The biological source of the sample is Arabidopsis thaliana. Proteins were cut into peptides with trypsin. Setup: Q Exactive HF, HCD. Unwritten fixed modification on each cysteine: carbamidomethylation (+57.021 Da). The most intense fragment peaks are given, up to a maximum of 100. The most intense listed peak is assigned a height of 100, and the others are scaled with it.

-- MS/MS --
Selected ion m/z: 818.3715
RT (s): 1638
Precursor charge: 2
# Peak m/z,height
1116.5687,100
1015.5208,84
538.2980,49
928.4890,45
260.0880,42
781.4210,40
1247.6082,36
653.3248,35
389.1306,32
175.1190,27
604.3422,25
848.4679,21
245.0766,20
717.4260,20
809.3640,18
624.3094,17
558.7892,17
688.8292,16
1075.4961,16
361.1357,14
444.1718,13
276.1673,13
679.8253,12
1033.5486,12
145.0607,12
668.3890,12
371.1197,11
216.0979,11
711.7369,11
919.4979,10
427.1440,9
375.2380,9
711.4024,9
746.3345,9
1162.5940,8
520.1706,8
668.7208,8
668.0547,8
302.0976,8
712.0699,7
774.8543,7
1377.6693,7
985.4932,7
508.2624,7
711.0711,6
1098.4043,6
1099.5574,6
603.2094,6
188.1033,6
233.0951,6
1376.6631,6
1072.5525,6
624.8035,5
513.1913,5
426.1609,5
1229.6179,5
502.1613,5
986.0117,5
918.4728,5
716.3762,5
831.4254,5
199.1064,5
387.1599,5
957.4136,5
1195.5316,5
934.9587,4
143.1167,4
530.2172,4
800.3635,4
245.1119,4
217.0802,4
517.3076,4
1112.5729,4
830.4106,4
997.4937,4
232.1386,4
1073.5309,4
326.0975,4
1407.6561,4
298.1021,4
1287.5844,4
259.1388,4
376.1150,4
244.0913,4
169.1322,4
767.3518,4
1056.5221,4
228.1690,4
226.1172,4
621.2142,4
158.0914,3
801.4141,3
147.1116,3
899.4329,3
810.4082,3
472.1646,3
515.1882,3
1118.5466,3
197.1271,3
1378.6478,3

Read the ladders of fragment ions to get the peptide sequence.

The 2+ precursor ion, m/z 818.3715, has neutral mass 1634.728 Da.

y series (read from the C-terminus; start 19.018, water plus a proton):
y1 175.1190: +156.1012 = R
y2 276.1673: +101.0483 = T
y3 375.2380: +99.0707 = V
y4 538.2980: +163.0600 = Y
y5 653.3248: +115.0268 = D
y6 781.4210: +128.0962 = K
y7 928.4890: +147.0680 = F
y8 1015.5208: +87.0318 = S
y9 1116.5687: +101.0479 = T
y10 1247.6082: +131.0395 = M
y11 1376.6631: +129.0549 = E
Taking the last y ion from MH+ leaves 259.07 = a stretch of undetermined residues

The b-ion series, read from the N-terminus, with a start of 1.007 (one proton):
b2 145.0607: +144.0534 = a gap that fits G + S (order open)
b3 260.0880: +115.0273 = D
b4 389.1306: +129.0426 = E
b5 520.1706: +131.0400 = M
b6 621.2142: +101.0436 = T

Reading, N- to C-terminus: (144.0534 Da)DEMTSFKDYVTR (unresolved stretches are given as masses).

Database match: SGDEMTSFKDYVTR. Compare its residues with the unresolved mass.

144.0534: SG, 144.053 by calculation
Whole peptide: calculated 1634.725 Da, measured 1634.728.

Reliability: confident, 99%
Explained peaks:
145.06  b2
158.09  y1-NH3
175.12  y1
217.08  int. DE-CO
233.10  int. MT
245.08  int. DE
259.14  y2-NH3
260.09  b3
276.17  y2
302.10  int. GDE
361.14  a4
371.12  b4-H2O
375.24  y3
376.12  int. DEM
389.13  b4
502.16  b5-H2O
508.26  y8^2
520.17  b5
538.30  y4
558.79  y9^2
603.21  b6-H2O
621.21  b6
624.31  y10^2
653.32  y5
679.83  y11-H2O^2
688.83  y11^2
774.85  y13^2
781.42  y6
809.36  parent-H2O^2
928.49  y7
1015.52  y8
1116.57  y9
1247.61  y10
1376.66  y11
1377.67  y11 iso1